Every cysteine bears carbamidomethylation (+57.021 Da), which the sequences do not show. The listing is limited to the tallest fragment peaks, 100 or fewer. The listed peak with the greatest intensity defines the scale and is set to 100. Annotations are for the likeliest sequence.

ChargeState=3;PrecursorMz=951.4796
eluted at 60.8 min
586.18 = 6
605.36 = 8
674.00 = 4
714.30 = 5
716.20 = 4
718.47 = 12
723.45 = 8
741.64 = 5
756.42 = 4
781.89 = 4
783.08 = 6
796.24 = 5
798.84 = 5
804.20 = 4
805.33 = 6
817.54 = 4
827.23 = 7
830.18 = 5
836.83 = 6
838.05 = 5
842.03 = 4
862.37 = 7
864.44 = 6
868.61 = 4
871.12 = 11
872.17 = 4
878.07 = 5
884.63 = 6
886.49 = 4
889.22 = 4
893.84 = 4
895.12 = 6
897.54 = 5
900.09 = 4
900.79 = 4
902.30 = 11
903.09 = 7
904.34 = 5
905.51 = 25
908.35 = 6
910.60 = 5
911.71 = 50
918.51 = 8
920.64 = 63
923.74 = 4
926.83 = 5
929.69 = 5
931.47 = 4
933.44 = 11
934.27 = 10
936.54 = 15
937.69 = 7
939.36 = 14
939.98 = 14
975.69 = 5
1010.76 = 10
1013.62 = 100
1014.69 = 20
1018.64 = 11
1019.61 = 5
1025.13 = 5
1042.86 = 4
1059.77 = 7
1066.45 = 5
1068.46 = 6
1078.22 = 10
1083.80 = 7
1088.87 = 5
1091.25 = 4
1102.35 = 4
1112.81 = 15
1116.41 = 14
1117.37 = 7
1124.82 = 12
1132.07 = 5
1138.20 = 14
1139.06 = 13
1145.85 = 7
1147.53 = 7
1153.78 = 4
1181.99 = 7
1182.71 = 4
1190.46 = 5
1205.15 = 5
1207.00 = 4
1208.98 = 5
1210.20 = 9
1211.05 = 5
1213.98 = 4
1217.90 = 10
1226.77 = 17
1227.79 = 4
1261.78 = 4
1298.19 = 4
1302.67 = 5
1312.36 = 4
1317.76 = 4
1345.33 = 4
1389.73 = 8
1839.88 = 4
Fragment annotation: 605.36 is y4, 718.47 is y5, 817.54 is y6, 1013.62 is y8, 1112.81 is y9, 1226.77 is y10, 1261.78 is b12, 871.12 is b16^2, 1018.64 is b19^2, 1124.82 is b21^2, 1217.90 is b22^2, 723.45 is b14-H2O^2, 911.71 is b17-H2O^2, 920.64 is b17^2 or b9, 1014.69 is y8 isotope, 1227.79 is y10 isotope
Rank 1: GEASQTFAKVLETTYNVPVVLWDER, very high, 99%
Chemical formula: C129H198N32O41
Monoisotopic mass: 2851.4392 Da
Matched intensity: 39%
Species: Bacillus subtilis
Measured neutral mass: 2851.417 Da

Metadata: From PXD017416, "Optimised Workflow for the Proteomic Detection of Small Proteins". organism=Bacillus subtilis subsp. subtilis str. 168. Sample conditions: strain: 168 trp+; material: cells (intracellular proteins); extract: Arg-C digest; method: LTQ Orbitrap Elite, CID. Dissociation method: CID. Fragment tolerance: 0.5 m/z.